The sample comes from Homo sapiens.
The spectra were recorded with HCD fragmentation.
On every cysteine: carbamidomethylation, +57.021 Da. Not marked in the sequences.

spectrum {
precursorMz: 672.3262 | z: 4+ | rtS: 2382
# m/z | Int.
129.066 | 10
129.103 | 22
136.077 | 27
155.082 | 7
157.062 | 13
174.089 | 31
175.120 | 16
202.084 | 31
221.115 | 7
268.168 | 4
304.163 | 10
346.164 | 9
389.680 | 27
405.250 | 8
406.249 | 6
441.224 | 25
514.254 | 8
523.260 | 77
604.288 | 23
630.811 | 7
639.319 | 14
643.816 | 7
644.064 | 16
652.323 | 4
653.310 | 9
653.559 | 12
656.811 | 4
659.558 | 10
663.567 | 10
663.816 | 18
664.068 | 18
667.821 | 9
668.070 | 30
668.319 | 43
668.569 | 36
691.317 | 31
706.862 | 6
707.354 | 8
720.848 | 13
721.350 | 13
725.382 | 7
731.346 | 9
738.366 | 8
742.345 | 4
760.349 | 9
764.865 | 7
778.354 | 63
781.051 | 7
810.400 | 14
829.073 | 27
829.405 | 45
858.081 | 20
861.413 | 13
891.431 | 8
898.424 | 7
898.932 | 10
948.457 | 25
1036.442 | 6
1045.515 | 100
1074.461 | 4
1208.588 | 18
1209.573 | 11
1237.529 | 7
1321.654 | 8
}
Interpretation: NSGSQSNRNEYKLYPGLSSYHER
Match confidence: 99%
Mass error: +8.4 ppm; Source protein: SH3 domain-containing YSC84-like protein 1 (SH3YL1, Q96HL8); Neutral mass: 2685.276 Da; Order not shown by the fragments: G3-S4, S6-E10
Peak identities: y1 at 175.120; y2 at 304.163; y3 at 441.224; y3++ at 221.115; y4 at 604.288; y5 at 691.317; y5++ at 346.164; y6 at 778.354; y6++ at 389.680; y7 at 891.431; y8 at 948.457; y9 at 1045.515; y9++ at 523.260; y10 at 1208.588; y11 at 1321.654; y12++ at 725.382; y18+++ at 738.366; y19+++ at 781.051; y21+++ at 829.073; y22+++ at 858.081; y22++++ at 643.816; b2 at 202.084; b10 at 1074.461; b11 at 1237.529; b16++ at 898.424; y6-H2O at 760.349; y9-H2O++ at 514.254; y11-H2O++ at 652.323; b13-NH3++ at 731.346; b15-NH3++ at 861.413; a2 at 174.089; precursor-H2O++++ at 667.821; precursor-NH3++++ at 668.070; int(PG) at 155.082; int(PGL) at 268.168; int(YKL) at 405.250; immonium Y at 136.077; y22++++ 13C at 644.064; precursor-NH3++++ 13C at 668.319; precursor-NH3++++ 13C2 at 668.569; y21+++ 13C at 829.405; b16++ 13C at 898.932